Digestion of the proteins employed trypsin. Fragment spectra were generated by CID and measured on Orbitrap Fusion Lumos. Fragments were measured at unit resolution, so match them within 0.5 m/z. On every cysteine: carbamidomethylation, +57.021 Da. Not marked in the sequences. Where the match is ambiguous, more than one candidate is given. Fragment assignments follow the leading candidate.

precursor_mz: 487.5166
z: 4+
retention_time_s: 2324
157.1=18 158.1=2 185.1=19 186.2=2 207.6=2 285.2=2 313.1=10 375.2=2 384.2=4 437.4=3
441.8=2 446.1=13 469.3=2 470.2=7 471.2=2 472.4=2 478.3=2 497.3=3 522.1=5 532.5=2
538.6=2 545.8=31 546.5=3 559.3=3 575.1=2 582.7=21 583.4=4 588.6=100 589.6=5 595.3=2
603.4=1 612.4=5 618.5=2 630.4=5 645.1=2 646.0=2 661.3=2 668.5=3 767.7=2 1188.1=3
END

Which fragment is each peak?
375.2 = y3 +AER, 559.3 = y5 +AL, 630.4 = y6 +A, 668.5 = y12²⁺, 446.1 = y12³⁺, 522.1 = y14³⁺ +ID, 545.8 = y15³⁺ +A, 588.6 = y16³⁺ +Q, 185.1 = b2 +AL, 313.1 = b3 +Q, 384.2 = b4 +A, 497.3 = b5 +I, 470.2 = y4-H2O, 157.1 = a2 or y1-H2O, 582.7 = y16-NH3³⁺ or y16-H2O³⁺, 471.2 = y4-H2O 13C

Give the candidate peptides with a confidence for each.
ALQAIDDRPSHLAALAER [high, 99%]